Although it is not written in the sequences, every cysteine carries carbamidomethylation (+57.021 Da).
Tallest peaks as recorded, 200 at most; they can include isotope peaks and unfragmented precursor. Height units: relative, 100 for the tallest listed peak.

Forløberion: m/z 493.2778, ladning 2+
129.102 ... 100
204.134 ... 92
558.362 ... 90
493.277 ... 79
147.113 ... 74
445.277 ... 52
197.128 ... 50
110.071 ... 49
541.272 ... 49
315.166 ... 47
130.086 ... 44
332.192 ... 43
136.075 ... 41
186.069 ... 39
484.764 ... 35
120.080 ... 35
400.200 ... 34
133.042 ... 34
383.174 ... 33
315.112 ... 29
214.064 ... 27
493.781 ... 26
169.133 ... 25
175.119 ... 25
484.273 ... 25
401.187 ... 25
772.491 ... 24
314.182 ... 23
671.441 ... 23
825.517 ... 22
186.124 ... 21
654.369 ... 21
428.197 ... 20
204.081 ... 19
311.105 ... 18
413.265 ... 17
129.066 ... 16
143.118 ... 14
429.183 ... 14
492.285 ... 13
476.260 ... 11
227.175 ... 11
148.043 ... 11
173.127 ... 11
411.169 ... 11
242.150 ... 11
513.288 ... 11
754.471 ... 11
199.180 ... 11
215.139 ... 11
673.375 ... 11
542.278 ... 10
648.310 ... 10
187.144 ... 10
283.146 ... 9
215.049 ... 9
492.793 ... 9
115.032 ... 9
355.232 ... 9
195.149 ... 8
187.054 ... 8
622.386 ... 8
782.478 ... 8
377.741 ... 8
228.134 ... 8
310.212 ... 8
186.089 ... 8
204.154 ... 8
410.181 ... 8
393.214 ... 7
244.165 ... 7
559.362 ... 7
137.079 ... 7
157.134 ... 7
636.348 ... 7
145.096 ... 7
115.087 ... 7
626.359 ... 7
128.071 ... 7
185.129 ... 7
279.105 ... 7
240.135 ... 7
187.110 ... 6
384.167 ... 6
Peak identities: -
What it could be: unknown

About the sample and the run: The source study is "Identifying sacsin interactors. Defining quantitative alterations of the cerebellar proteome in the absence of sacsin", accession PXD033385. Species listed for the study: Homo sapiens and Mus musculus. Sample conditions: strain: C57BL/6; material: cerebellum; genotype: Sacs knockout; extract: whole tissue lysate (8 M urea); method: Orbitrap Exploris 480. Digestion of the proteins employed trypsin. Method used for fragmentation: HCD.